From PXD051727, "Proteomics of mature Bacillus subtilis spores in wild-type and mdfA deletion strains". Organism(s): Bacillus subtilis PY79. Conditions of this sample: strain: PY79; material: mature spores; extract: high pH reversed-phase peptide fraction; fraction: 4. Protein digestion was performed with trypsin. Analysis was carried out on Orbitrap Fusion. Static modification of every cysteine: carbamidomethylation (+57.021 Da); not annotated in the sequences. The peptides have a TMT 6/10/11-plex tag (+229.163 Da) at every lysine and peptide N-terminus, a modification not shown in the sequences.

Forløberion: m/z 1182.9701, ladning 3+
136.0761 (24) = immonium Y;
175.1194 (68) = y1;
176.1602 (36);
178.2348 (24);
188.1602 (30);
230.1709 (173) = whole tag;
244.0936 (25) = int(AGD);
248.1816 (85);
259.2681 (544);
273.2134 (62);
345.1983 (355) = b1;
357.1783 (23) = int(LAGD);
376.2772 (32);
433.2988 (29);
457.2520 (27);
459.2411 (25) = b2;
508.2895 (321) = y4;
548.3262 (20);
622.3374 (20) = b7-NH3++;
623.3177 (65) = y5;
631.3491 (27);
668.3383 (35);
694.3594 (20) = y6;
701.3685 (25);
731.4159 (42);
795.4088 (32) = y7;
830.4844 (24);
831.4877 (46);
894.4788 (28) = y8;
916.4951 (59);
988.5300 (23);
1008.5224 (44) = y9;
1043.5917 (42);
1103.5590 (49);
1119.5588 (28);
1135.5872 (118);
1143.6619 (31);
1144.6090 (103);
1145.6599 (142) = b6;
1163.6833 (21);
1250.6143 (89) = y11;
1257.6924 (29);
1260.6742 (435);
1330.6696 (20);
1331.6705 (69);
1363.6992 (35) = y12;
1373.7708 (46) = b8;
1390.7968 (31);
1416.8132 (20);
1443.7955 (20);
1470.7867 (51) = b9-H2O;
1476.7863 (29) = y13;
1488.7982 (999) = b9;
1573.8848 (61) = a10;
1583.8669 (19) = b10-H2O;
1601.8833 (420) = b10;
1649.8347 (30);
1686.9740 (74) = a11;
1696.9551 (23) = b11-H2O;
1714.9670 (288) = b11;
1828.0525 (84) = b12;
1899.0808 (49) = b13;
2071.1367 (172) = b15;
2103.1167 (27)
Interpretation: N[Deamidated]NLTKDDIDLLLAGDLLNQNVTAN[Deamidated]YVAR [98%]
PTMs: deamidation on N1 and deamidation on N24
Elemental formula: C149[13C]8H258N38[15N]2O52
Cleavages seen: 19 of 27
Source protein: Stage V sporulation protein AD (spoVAD, P40869)
Neutral mass: 3545.888 Da
Order not shown by the fragments: L3-D6, D7-I8, G14-D15, N18-Q19, Y25-A27